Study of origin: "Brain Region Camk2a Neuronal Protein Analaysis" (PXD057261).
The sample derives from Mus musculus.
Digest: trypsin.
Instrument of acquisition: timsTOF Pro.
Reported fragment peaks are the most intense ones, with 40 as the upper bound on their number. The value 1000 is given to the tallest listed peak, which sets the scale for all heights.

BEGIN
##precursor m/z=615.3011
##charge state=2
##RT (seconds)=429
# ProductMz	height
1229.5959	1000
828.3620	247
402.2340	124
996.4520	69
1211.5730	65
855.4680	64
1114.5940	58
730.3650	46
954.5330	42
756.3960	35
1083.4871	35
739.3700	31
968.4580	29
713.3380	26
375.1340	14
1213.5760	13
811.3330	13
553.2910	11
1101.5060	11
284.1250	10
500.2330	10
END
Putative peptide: KLDSC[+57.0215]SHPASK - probable, 90%
PTMs: carbamidomethylation on C5
Bonds covered: 4 of 10
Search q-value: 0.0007
Observed mass: 1228.588 Da
Order not shown by the fragments: L2-H7, P8-A9
What each peak is:
- 1229.5959: precursor
- 828.3620: b7
- 402.2340: y4
- 996.4520: b9
- 1083.4871: b10
- 968.4580: a9
- 811.3330: b7-NH3
- 1101.5060: y10